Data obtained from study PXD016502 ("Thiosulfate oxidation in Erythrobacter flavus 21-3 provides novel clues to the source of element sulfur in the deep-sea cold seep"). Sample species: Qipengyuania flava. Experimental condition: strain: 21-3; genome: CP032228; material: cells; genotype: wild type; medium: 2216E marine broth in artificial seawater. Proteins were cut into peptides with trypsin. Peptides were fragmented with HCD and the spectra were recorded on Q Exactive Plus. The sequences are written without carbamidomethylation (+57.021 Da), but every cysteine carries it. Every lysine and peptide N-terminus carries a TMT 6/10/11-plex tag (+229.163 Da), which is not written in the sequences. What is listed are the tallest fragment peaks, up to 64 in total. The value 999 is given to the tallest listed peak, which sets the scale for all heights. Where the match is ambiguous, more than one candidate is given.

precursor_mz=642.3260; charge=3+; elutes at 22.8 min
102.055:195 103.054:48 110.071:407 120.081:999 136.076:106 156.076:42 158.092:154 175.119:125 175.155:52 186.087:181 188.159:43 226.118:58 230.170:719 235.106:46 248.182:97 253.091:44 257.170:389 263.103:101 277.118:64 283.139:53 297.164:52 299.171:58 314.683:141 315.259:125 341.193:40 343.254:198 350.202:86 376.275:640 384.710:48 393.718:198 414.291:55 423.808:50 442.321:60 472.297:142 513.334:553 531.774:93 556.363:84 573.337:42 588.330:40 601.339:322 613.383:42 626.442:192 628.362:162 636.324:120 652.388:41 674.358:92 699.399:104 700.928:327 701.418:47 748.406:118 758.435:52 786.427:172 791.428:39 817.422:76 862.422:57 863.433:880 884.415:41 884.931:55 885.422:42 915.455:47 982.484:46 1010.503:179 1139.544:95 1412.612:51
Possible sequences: {"IEEFDFESADHK": "99%"}
Explained intensity: 74%; Backbone bonds with an ion: 11 of 11; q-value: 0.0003; Neutral mass: 1923.956 Da
Annotated peaks: imm. E at 102.055, imm. H at 110.071, imm. F at 120.081, whole tag at 230.170, int FD-CO at 235.106, int DH at 253.091, y2++ at 257.170, int FD at 263.103, int EF at 277.118, y3++ at 314.683, a1 at 315.259, y4-H2O++ at 341.193, b1 at 343.254, y4++ at 350.202, y1 at 376.275, y5-H2O++ at 384.710, y5++ at 393.718, b2 at 472.297, y2 at 513.334, y7++ at 531.774, b3 at 601.339, y3 at 628.362, precursor-H2O+++ at 636.324, y4 at 699.399, b4 at 748.406, y5 at 786.427, b5 at 863.433, b6 at 1010.503, b7 at 1139.544